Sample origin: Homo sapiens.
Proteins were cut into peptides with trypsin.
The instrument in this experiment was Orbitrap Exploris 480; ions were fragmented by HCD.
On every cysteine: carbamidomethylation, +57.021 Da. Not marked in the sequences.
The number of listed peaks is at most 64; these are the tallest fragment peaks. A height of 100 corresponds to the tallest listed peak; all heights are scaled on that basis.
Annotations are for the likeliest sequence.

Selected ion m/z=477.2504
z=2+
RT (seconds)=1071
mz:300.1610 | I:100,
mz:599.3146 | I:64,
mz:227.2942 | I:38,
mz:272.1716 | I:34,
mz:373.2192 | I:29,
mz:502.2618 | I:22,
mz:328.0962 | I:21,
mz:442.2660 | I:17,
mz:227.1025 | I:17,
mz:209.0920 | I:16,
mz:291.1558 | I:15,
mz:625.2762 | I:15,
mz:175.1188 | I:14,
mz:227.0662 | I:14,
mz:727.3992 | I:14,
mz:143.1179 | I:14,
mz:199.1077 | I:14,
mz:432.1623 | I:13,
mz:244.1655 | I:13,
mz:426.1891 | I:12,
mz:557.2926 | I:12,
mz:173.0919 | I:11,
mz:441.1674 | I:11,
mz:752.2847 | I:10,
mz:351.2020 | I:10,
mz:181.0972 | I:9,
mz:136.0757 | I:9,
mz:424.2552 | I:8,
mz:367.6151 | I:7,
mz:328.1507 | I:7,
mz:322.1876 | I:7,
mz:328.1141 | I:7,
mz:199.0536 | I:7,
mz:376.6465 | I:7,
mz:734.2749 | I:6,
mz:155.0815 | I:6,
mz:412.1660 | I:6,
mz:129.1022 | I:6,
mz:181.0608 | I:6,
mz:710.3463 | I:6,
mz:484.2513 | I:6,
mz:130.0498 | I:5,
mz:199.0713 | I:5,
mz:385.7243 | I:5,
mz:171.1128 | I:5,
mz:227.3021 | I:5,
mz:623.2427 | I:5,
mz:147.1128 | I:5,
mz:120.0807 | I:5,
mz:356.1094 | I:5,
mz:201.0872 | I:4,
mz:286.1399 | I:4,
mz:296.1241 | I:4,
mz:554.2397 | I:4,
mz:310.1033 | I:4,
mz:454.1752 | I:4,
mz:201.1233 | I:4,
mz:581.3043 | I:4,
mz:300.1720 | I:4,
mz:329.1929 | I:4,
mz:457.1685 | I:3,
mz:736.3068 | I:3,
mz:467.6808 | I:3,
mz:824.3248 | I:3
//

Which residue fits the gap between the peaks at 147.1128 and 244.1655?
A residue mass of 97.0528, that of proline (P), matches the observed gap of 97.0527.

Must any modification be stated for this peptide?
None to report.

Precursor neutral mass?
The expression (m/z − 1.00728) × 2 evaluates to 952.486 Da.

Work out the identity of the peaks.
mz,ion
442.2660,y4
227.1025,b2
209.0920,b2-H2O
727.3992,y7
199.1077,a2
244.1655,y2
557.2926,y5
424.2552,y4-H2O
129.1022,y1-H2O
147.1128,y1

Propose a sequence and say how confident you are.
{"EPGLDPTPK": "99%"}

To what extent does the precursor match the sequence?
Theoretical m/z 477.2506; mass error -0.3 ppm.

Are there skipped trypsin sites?
No.

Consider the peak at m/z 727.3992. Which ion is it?
m/z 727.3992: y7, the last 7 residues (GLDPTPK), charge 1+.

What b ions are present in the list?
b2.